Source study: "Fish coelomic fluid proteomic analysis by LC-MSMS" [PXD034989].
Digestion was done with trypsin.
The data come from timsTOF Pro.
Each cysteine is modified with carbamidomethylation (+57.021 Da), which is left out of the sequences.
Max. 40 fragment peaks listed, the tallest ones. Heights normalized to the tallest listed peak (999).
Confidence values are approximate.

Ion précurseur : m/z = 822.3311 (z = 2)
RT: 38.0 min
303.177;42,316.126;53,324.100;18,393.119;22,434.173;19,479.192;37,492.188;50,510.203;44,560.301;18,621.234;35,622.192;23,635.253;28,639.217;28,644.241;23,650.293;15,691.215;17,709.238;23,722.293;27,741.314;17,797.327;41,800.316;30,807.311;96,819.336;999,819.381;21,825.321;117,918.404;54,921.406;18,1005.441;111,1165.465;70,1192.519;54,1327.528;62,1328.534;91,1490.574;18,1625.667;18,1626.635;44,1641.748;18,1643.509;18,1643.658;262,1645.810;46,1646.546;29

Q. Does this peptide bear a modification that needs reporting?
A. Modifications to report: none.

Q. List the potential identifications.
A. {"WEYCSVPSCGDQR": "99%"}

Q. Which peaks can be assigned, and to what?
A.
  303.177 y2
  316.126 b2
  324.100 int YC
  479.192 b3
  510.203 int YCSV
  635.253 y5
  639.217 b4
  722.293 y6
  797.327 a6
  807.311 b6-H2O
  819.336 y7
  825.321 b6
  918.404 y8
  1005.441 y9
  1165.465 y10
  1328.534 y11
  1643.658 parent

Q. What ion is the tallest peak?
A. The annotation at m/z 819.336 is y7, which stands for the last 7 residues (PSCGDQR), charge 1+.

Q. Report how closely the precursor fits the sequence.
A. The mass error is -1.7 ppm, as the calculated m/z is 822.3325.

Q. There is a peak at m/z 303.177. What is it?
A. m/z 303.177: y2, the last 2 residues (QR), charge 1+.